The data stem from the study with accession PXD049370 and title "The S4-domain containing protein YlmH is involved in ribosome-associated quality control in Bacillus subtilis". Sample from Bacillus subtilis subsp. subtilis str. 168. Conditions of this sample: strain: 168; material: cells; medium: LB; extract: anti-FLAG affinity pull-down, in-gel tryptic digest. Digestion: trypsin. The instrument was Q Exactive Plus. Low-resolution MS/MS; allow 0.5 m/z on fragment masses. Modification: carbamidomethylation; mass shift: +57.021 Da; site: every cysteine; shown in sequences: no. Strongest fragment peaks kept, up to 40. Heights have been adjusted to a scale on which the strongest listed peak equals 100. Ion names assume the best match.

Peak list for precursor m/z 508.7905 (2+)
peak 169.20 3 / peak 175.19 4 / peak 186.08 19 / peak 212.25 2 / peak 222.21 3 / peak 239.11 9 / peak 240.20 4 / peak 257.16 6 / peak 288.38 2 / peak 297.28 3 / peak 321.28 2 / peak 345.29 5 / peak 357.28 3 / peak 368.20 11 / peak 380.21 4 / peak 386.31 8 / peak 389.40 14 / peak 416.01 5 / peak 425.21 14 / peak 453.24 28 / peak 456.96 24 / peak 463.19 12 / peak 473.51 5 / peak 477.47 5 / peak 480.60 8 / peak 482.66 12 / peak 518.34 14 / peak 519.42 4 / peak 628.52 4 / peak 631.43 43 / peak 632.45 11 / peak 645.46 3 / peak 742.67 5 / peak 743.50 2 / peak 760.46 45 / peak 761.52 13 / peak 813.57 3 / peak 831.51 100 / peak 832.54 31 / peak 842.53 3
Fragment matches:
y1 +R 175.19
y2 +I 288.38
y3 +T 389.40
y4 +E 518.34
y5 +I 631.43
y6 +E 760.46
y7 +A 831.51
b2 +GK 186.08
b3 +A 257.16
b4 +E 386.31
b6 +IE 628.52
b8 +TI 842.53
y7-H2O 813.57
b2-NH3 169.20
b3-H2O 239.11
b4-H2O 368.20
y4 isotope 519.42
y5 isotope 632.45
y6 isotope 761.52
y7 isotope 832.54
Top candidate: GKAEIETIR (confident)
PTMs: none | Chemical formula: C43H77N13O15 | Precursor mass error: +0.2 ppm | Bond coverage: 7 of 8 | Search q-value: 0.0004 | From protein: DNA topoisomerase 4 subunit A (parC, Q45066) | Location: 243-251 | Organism: Bacillus subtilis | Measured neutral mass: 1015.566 Da | Residues the ladder does not order: G1-K2